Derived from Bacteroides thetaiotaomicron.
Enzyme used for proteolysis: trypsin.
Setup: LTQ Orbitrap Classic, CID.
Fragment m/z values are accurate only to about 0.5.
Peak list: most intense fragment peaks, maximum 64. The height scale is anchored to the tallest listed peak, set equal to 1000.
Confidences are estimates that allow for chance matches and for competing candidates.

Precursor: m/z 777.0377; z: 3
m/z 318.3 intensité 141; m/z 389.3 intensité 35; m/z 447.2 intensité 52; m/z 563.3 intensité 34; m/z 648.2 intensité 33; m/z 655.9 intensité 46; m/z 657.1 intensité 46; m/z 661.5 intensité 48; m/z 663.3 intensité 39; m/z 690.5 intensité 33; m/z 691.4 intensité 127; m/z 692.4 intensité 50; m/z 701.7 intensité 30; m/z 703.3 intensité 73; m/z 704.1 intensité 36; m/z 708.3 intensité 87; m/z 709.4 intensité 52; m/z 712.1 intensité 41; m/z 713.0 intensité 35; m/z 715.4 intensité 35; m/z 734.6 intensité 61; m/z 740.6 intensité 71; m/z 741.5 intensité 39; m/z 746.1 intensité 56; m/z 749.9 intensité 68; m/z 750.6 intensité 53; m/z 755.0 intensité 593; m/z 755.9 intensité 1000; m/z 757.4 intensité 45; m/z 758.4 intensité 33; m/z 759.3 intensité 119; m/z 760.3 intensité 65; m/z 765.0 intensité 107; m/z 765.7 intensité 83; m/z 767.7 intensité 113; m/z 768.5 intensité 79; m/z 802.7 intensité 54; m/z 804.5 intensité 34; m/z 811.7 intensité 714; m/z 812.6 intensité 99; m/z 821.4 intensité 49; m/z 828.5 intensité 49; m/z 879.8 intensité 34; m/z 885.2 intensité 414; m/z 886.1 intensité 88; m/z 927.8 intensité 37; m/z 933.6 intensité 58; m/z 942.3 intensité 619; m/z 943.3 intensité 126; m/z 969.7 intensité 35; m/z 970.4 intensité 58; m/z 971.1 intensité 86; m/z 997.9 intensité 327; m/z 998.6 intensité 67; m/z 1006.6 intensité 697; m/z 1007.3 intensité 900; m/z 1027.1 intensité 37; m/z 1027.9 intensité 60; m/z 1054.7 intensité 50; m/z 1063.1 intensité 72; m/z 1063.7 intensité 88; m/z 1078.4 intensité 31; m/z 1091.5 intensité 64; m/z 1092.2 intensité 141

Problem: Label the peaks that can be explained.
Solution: b_3 (318.3), b_4 (447.2), y_4 (563.3), y_10^2+ (657.1), y_5 (691.4), y_5 isotope (692.4), b_6 (708.3), b_6 isotope (709.4), y_12^2+ (755.0), y_13^2+ (811.7), b_7 (821.4), y_6 (828.5), y_14^2+ (885.2), y_15^2+ (942.3), y_16^2+ (1006.6), y_17^2+ (1063.1)

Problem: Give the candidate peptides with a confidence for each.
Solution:
1) M[Oxidation]GIENFLPVQQEVHQWSDR, near certain

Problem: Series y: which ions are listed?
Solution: y4, y5, y6, y10, y12, y13, y14, y15, y16 and y17.

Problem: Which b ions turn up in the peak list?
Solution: b3, b4, b6 and b7.

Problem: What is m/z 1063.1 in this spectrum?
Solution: m/z 1063.1, ion y_17^2+, the last 17 residues (IENFLPVQQEVHQWSDR), charge 2+.

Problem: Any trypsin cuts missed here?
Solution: The peptide contains none.